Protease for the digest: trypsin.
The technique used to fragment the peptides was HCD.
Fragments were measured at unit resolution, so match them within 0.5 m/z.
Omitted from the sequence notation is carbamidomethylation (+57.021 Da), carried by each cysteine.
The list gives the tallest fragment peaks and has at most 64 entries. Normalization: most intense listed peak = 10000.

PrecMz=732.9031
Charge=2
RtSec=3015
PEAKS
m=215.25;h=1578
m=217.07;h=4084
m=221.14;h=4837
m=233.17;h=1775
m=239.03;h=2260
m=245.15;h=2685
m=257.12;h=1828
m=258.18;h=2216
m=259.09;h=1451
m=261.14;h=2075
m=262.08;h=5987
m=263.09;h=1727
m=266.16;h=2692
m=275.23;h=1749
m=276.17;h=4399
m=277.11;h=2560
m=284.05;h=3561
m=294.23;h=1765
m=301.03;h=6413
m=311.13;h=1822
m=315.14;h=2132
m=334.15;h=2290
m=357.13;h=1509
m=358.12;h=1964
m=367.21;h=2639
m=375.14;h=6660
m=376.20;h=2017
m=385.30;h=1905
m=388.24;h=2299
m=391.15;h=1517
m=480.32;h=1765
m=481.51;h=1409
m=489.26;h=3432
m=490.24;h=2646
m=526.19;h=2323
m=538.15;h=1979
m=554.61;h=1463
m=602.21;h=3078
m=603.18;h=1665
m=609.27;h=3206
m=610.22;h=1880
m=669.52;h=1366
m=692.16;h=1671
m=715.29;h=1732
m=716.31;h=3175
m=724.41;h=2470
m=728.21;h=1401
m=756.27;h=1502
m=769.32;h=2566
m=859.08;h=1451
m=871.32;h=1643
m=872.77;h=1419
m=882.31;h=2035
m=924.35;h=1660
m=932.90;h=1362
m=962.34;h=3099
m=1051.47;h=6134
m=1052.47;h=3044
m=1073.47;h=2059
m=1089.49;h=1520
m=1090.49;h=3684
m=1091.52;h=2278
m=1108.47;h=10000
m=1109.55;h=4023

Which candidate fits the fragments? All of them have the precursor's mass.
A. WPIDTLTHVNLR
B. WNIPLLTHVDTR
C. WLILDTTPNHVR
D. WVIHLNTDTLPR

Answer: B, WNIPLLTHVDTR. Compare the matched b and y ions: 1 for A, 8 for B, 2 for C and 2 for D.

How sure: 95%
Marked peaks:
258.18 → y2-H2O
276.17 → y2
284.05 → b2-NH3
301.03 → b2
391.15 → y3
728.21 → y6
1051.47 → y9
1052.47 → y9 iso1